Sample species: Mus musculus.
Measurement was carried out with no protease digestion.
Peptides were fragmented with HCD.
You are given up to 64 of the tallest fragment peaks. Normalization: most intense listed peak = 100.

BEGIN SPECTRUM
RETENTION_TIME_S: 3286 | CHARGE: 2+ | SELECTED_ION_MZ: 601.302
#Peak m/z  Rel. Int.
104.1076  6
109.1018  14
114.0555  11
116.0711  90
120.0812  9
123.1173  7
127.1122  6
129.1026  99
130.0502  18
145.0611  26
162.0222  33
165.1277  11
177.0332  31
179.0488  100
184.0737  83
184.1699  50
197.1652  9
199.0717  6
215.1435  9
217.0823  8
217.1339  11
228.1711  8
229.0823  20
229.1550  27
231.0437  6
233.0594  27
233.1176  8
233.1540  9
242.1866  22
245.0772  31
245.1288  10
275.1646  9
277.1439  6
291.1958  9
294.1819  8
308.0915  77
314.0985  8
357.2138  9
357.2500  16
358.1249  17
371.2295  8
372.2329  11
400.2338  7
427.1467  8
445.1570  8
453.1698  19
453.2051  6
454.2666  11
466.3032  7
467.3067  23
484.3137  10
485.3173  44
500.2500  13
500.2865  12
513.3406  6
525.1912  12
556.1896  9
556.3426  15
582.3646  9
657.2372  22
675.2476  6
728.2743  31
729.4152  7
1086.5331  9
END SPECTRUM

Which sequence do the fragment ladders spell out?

Taking the precursor at m/z 601.302 with its charge of 2+, we get a neutral mass of 1200.589 Da.

y ladder from the C-terminus, baseline water + proton = 19.018:
y1 116.0711: +97.0533 = P
y2 229.1550: +113.0839 = L/I
y3 357.2500: +128.0950 = K
Beyond the last y ion, up to the whole peptide (MH+): 844.35 = a gap (residues unknown)

b series, N-terminal residue first, counted from a proton (1.007):
b1 114.0555: +113.0482 = A with the terminal +42.01
b2 229.0823: +115.0268 = D
b3 358.1249: +129.0426 = E
b4 445.1570: +87.0321 = S
b6 675.2476: +230.0906 = maybe E + T, or M + V; order not shown
b ion 1086.5331: +411.2855 = a gap (residues unknown)
Step from the final b ion to the whole peptide (MH+ - H2O): 97.05 = P

The complement of y 357.2500 lies 170.11 from b 675.2476: maybe A + V, or G + L/I; order not shown

These steps get as far as [+42.0106]-ADES<gap 230.0906><gap 170.11>KLP, leaving the gaps open. L = Leu or Ile.

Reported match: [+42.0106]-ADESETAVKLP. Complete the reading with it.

ET accounts for the 230.0906 gap (calc. 230.090).
AV accounts for the 170.11 gap (calc. 170.106).
Its calculated mass is 1200.587 Da, and the precursor gives 1200.589.

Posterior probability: 99%
Ion assignments: 114.0555 -> b1, 116.0711 -> y1, 229.0823 -> b2, 229.1550 -> y2, 357.2500 -> y3, 358.1249 -> b3, 427.1467 -> b4-H2O, 445.1570 -> b4, 556.1896 -> b5-H2O, 657.2372 -> b6-H2O, 675.2476 -> b6, 728.2743 -> b7-H2O, 1086.5331 -> b10